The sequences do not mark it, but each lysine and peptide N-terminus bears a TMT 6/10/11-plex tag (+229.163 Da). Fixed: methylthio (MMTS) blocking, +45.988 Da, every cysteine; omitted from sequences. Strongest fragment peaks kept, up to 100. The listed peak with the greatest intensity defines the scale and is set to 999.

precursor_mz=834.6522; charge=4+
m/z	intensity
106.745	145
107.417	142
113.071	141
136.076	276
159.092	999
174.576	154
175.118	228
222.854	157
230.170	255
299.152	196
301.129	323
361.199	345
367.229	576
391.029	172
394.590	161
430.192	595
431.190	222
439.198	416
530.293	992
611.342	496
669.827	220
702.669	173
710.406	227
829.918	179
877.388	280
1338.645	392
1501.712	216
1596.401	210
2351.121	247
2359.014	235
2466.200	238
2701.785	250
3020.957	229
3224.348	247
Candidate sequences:
- HYPCTLVGTWNTWYGEQDQAVHLWR (prob. 90%)
Chemical formula: C150[13C]4H216N39[15N]O40S2
Monoisotopic mass: 3334.5643 Da
Precursor neutral mass: 3334.580 Da
Residues the ladder does not order: P3-T5, L6-W13, G15-A20, H22-L23
Peak labels: Imm-W at 159.092; b2 at 530.293; b5-H2O²⁺ at 430.192; b1 at 367.229; y4 at 611.342; b5²⁺ at 439.198; y11 at 1338.645; y2 at 361.199; int(WN) at 301.129; b5 at 877.388; Imm-Y at 136.076; tag ion at 230.170; y1 at 175.118; y5 at 710.406; y11²⁺ at 669.827; y12 at 1501.712

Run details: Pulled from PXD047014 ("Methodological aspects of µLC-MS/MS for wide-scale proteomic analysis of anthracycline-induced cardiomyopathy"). Source organism: Oryctolagus cuniculus. Enzymatic digestion was performed using trypsin. Instrument = Q Exactive; fragmentation = HCD.